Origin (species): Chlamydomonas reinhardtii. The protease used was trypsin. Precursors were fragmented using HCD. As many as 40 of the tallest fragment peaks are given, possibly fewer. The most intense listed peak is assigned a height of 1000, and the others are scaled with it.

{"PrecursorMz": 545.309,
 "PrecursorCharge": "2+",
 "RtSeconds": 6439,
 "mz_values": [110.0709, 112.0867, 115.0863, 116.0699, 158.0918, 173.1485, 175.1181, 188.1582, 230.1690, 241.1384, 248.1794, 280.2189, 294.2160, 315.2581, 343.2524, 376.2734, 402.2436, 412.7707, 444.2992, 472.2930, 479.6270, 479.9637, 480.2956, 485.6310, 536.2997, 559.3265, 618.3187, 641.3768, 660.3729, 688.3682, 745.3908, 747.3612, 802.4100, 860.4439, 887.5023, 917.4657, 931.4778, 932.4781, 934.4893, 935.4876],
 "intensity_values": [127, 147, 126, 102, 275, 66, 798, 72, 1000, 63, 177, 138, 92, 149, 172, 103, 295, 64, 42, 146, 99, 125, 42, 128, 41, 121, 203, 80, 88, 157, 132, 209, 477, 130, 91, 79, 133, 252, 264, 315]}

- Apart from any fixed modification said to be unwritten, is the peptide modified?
  Yes. Modification(s): a TMT 6/10/11-plex tag on the N-terminus.

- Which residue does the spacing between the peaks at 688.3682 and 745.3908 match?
  That is a gap of 57.0226, so it matches glycine (G) (residue mass 57.0215).

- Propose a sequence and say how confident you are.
  [+229.1629]-IESEGGLR, probability 99%

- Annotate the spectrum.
  112.0867 [imm(R-NH3)] | 158.0918 [y1-NH3+] | 175.1181 [y1+] | 230.1690 [whole tag] | 315.2581 [a1+] | 343.2524 [b1+] | 402.2436 [y4+] | 444.2992 [a2+] | 472.2930 [b2+] | 536.2997 [p-H2O++] | 559.3265 [b3+] | 618.3187 [y6+] | 660.3729 [a4+] | 688.3682 [b4+] | 745.3908 [b5+] | 747.3612 [y7+] | 802.4100 [b6+]

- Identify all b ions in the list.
  b1, b2, b3, b4, b5 and b6.

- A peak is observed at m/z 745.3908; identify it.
  m/z 745.3908 = b5+; the first 5 residues (IESEG), charge 1+.

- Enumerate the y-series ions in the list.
  y1, y4, y6 and y7.

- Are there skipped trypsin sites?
  None were missed.